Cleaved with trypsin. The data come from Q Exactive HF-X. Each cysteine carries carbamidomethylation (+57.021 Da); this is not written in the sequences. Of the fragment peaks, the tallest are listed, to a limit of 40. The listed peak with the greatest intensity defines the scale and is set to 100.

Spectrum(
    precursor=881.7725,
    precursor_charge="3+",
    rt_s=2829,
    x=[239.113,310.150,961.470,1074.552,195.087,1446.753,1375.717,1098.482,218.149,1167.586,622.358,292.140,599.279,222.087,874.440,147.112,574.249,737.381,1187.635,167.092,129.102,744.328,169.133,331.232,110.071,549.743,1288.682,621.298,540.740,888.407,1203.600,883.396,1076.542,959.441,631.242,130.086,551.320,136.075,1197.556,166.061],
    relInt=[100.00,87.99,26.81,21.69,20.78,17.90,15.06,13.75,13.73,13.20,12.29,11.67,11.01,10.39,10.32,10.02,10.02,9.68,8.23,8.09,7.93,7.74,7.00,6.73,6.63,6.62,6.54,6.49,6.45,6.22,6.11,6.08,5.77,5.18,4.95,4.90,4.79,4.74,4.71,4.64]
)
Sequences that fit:
1. THAPVDFDTNVASTIISHDAGYIAK, 0.99
Formula: C117H179N31O39
Mass error: -0.7 ppm
Bonds covered: 18 of 24
Order taken from the database: T1-H2, P4-D6, F7-D8, T9-N10, G21-Y22
Matched peaks:
147.112  y_1 +K
218.149  y_2 +A
331.232  y_3 +I
551.320  y_5 +GY
622.358  y_6 +A
737.381  y_7 +D
874.440  y_8 +H
961.470  y_9 +S
1074.552  y_10 +I
1187.635  y_11 +I
1288.682  y_12 +T
1375.717  y_13 +S
1446.753  y_14 +A
1167.586  y_22(2+)
239.113  b_2 +TH
310.150  b_3 +A
621.298  b_6 +PVD
883.396  b_8 +FD
1098.482  b_10 +TN
549.743  b_10(2+)
1197.556  b_11 +V
599.279  b_11(2+)
129.102  y_1-H2O
130.086  y_1-NH3
292.140  b_3-H2O
540.740  b_10-H2O(2+)
574.249  internal-PVDFD
110.071  H immonium
136.075  Y immonium